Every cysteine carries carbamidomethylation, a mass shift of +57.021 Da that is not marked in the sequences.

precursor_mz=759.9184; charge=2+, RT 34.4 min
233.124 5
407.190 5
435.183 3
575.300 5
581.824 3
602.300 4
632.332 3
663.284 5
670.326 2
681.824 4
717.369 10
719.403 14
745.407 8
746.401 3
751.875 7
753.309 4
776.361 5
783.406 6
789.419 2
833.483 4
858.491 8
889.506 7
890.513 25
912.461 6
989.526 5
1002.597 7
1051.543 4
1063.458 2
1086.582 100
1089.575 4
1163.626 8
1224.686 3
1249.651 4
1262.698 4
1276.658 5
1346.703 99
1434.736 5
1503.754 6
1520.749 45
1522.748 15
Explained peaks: 719.403 = y7+, 889.506 = y9+, 1002.597 = y10+, 581.824 = y11++
Peptide matches: {"GTVVCIGLPAGAYLK": "90%"}
Mods: only the fixed ones; Intensity explained: 7%; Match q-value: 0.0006; Protein: alcohol dehydrogenase (PDIGIT_LOCUS2029, A0A9W4U311); Position in protein: 268-282; Organism: Periconia digitata; Measured neutral mass: 1517.822 Da; Residues whose order the peaks leave open: G1-V4, G7-L8, P9-K15
Another precursor seems to contribute: SSPYPMLAVDEALK, 2+, precursor 760.88. Ions: 575.300 = y5+, 663.284 = b6+, 745.407 = y7+, 776.361 = b7+, 858.491 = y8+, 1086.582 = y10+, 1249.651 = y11+, 1346.703 = y12+

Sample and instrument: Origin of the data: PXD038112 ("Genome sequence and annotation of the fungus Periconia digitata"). The sample is from Periconia digitata. Recorded for this sample: strain: Y3 (CNCM I-4278); material: mycelium. Digestion: trypsin. Recorded on timsTOF Pro.